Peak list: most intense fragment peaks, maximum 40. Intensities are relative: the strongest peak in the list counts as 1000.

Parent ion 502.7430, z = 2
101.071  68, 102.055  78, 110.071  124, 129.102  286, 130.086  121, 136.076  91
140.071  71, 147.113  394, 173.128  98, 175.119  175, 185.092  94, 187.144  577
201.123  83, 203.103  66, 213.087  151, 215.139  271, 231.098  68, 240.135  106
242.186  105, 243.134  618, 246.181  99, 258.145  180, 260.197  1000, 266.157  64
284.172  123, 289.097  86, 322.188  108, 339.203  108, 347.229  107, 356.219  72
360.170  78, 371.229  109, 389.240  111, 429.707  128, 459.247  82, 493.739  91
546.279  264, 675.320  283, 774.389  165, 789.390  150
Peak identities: y1 +R 175.119, y2 +F 322.188, y3 +H 459.247, y4 +S 546.279, y5 +E 675.320, y6 +V 774.389, b2 +ET 231.098, y7-17^2 429.707, b2-18 213.087, a1 102.055, a2 203.103, p-18^2 493.739, imm(H) 110.071
Putative peptide: ETVESHFR
Match confidence: very high
Could also be: n/a
Modified residues: none; Formula: C43H65N13O15; Theoretical neutral mass: 1003.4723 Da; Error: -0.9 ppm; Intensity explained: 25%; Order not shown by the fragments: E1-T2

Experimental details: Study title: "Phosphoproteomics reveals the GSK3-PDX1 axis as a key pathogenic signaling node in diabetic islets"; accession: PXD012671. Organisms in this study: Homo sapiens and Mus musculus. Conditions of this sample: material: pancreatic islets. Enzyme used for proteolysis: trypsin. The spectra come from Q Exactive, and fragmentation was by HCD.